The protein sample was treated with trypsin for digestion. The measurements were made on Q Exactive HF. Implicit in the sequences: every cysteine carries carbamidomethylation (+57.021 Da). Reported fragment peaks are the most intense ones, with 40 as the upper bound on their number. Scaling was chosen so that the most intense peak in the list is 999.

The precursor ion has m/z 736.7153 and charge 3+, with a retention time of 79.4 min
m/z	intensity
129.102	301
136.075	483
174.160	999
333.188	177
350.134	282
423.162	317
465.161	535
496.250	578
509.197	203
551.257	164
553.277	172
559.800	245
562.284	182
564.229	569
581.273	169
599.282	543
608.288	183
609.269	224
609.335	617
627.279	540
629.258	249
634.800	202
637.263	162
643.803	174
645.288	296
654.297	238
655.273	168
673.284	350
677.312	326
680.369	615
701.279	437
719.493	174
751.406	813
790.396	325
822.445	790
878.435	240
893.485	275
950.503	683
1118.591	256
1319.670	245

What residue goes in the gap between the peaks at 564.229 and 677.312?
The separation is 113.083, consistent with leucine or isoleucine (L/I) at residue mass 113.084.

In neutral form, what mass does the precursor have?
2207.124 Da = 3 × (m/z − 1.00728).

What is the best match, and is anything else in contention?
DAYDVLIVGSGPAGAAAAIYSAR
Reliability: very high

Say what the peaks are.
- 333.188: y3
- 496.250: y4
- 609.335: y5
- 680.369: y6
- 751.406: y7
- 822.445: y8
- 893.485: y9
- 950.503: y10
- 1118.591: y12
- 559.800: y12++
- 1319.670: y15
- 350.134: b3
- 465.161: b4
- 564.229: b5
- 677.312: b6
- 790.396: b7
- 136.075: imm Y

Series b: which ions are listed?
b3, b4, b5, b6 and b7.

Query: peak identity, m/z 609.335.
m/z 609.335, ion y5, the last 5 residues (IYSAR), charge 1+.

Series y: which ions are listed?
y3, y4, y5, y6, y7, y8, y9, y10, y12 and y15.